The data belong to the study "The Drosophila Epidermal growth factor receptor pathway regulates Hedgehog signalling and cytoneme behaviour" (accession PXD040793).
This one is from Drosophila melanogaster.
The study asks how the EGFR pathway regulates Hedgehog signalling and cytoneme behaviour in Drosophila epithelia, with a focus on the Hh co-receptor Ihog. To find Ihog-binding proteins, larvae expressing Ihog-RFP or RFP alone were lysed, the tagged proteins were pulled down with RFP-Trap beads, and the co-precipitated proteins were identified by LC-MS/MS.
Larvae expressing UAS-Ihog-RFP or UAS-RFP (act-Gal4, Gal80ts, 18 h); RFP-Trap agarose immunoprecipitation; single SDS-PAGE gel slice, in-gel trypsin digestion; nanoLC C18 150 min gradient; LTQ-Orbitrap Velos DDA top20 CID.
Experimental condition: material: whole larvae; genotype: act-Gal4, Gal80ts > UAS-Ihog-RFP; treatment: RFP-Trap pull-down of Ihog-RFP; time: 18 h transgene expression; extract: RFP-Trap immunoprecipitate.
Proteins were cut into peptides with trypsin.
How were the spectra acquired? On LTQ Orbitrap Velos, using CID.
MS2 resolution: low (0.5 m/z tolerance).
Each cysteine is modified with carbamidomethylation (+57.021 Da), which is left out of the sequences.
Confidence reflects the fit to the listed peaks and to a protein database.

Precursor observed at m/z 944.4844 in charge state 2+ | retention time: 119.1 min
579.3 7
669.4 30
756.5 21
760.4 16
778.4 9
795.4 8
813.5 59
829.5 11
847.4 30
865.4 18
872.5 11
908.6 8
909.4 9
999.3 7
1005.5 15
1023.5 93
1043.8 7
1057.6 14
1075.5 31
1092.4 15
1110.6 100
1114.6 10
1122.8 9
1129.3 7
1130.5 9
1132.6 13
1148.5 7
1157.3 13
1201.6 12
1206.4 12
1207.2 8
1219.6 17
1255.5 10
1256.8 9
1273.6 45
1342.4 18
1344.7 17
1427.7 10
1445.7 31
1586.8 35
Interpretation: DITITAYSPLGSPNRPW
P(correct): 99%
PTMs: none; Elemental formula: C86H130N22O26; Mass error: +0.8 ppm; Explained intensity: 81%; Cleavages seen: 9 of 16; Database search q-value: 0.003; Organism: Drosophila melanogaster; Observed mass: 1886.954 Da; Order taken from the database: D1-I4, P9-L10, P13-R15, P16-W17
Interpreted peaks: y5 at 669.4, y6 +S at 756.5, y7 +G at 813.5, y9 +PL at 1023.5, y10 +S at 1110.6, y11 +Y at 1273.6, y12 +A at 1344.7, y13 +T at 1445.7, b7 at 778.4, b8 +S at 865.4, b10 +PL at 1075.5, b11 +G at 1132.6, b12 +S at 1219.6, b15 +PNR at 1586.8, y7-H2O at 795.4, y8-H2O at 908.6, y8-NH3 at 909.4, y9-H2O at 1005.5, y11-H2O at 1255.5, y13-H2O at 1427.7, b7-H2O at 760.4, b8-H2O at 847.4, b10-H2O at 1057.6, b11-H2O at 1114.6, b12-H2O at 1201.6